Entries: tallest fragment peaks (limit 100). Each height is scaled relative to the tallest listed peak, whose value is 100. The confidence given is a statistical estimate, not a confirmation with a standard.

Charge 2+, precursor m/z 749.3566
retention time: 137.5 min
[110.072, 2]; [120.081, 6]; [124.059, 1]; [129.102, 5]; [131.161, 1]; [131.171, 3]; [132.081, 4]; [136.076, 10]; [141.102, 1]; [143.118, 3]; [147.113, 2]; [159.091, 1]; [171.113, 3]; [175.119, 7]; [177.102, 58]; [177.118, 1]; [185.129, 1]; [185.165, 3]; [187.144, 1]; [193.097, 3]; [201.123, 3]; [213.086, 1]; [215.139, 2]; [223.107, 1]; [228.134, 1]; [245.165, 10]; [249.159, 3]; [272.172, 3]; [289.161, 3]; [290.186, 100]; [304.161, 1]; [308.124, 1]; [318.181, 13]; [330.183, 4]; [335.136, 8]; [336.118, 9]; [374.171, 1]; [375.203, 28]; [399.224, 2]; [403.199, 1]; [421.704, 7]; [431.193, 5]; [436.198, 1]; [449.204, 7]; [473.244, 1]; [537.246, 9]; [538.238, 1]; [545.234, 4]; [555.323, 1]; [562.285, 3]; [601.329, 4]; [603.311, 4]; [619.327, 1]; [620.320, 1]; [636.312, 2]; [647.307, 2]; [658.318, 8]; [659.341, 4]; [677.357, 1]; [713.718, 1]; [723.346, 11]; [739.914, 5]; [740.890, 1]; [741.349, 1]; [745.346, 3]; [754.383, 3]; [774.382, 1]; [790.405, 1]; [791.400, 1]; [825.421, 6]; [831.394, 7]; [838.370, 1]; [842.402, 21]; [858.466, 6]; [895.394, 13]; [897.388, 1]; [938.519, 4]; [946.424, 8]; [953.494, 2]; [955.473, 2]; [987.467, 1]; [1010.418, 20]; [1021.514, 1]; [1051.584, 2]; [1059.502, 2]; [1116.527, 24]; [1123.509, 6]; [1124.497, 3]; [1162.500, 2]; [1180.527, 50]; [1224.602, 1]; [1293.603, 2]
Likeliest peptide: [Carbamidomethyl]-FIGLDGDSVTM[Oxidation]NR - highly likely
Modifications: carbamidomethylation on the N-terminus and oxidation on M11
Calculated mass: 1496.6929 Da
Precursor mass error: +3.8 ppm
Precursor neutral mass: 1496.699 Da
Order taken from the database: none
Matched peaks: 175.12 -> y1; 289.16 -> y2; 436.20 -> y3; 537.25 -> y4; 636.31 -> y5; 723.35 -> y6; 838.37 -> y7; 895.39 -> y8; 1010.42 -> y9; 1123.51 -> y10; 1180.53 -> y11; 1293.60 -> y12; 647.31 -> y12(2+); 318.18 -> b2; 375.20 -> b3; 603.31 -> b5; 473.24 -> y4-CH4SO; 831.39 -> y8-CH4SO; 946.42 -> y9-CH4SO; 1059.50 -> y10-CH4SO; 1116.53 -> y11-CH4SO; 177.10 -> a1; 290.19 -> a2; 143.12 -> IG-CO internal; 171.11 -> IG internal; 201.12 -> VT internal; 399.22 -> IGLD internal; 120.08 -> imm F

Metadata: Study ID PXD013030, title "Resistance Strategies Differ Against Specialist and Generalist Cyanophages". Conditions of this sample: organism: Synechococcus; treatment: cyanophage infection. The proteins had been digested by trypsin. Fragmentation was carried out by HCD, with Q Exactive as the instrument.